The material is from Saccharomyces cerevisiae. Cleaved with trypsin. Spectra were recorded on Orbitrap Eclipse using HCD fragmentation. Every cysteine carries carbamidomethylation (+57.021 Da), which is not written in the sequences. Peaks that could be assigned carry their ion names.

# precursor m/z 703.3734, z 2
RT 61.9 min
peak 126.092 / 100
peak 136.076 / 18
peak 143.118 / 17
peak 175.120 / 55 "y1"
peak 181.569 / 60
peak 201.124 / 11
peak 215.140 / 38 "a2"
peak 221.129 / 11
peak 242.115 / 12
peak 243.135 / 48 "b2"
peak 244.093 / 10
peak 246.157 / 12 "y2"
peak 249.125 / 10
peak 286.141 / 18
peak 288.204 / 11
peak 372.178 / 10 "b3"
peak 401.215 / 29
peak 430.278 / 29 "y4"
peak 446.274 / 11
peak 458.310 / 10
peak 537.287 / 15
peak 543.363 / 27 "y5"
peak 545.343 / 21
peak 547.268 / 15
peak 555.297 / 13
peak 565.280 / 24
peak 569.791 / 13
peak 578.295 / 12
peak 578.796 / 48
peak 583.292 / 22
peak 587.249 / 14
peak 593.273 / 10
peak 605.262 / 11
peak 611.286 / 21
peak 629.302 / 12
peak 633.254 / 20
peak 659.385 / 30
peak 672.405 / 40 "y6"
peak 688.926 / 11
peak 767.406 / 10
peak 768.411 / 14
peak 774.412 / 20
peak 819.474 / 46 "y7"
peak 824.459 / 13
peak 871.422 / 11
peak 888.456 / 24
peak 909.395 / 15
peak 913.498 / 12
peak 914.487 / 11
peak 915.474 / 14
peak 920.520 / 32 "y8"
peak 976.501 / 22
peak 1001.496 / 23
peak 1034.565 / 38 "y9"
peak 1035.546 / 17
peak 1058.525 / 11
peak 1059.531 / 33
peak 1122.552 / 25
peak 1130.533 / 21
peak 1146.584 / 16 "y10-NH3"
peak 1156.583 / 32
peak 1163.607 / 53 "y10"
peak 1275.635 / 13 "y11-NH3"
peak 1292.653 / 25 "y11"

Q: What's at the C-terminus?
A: That is arginine (R).

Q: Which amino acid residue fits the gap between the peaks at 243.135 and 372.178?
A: That is a gap of 129.043, so it matches glutamate (E) (residue mass 129.043).

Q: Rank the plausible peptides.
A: IEENTFEIALAR
Estimated probability: 99%

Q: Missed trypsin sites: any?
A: Missed sites: 0.